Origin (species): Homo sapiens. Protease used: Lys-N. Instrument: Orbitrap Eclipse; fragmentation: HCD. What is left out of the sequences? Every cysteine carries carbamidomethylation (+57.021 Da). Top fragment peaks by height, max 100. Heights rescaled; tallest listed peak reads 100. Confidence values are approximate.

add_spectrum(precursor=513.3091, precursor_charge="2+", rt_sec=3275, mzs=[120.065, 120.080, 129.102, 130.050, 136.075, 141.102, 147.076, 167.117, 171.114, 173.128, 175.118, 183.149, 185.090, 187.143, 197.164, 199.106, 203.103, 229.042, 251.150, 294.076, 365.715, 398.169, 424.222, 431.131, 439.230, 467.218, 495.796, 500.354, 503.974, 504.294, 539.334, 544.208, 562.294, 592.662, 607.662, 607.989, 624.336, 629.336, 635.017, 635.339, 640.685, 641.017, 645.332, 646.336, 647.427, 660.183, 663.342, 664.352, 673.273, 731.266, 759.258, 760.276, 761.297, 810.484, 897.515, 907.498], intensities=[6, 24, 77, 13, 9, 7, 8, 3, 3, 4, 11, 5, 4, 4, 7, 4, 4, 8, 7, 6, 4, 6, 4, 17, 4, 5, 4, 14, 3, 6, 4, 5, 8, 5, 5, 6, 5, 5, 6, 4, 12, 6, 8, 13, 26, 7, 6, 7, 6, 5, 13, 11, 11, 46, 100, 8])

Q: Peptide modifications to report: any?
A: No reportable modification.

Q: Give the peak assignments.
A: y1 = 175.118 | y4 = 500.354 | y5 = 647.427 | y6 = 810.484 | y7 = 897.515 | b2-NH3 = 199.106 | int. SYF = 398.169 | int. YFL = 424.222 | immonium F = 120.080 | immonium Y = 136.075

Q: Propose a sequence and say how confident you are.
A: KSYFLIVR (confident, 99%)

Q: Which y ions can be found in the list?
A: y1, y4, y5, y6 and y7.

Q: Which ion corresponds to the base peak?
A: You are looking at y7 at m/z 897.515, which corresponds to the last 7 residues (SYFLIVR), charge 1+.

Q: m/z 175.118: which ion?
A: m/z 175.118 = y1; the last residue (R), charge 1+.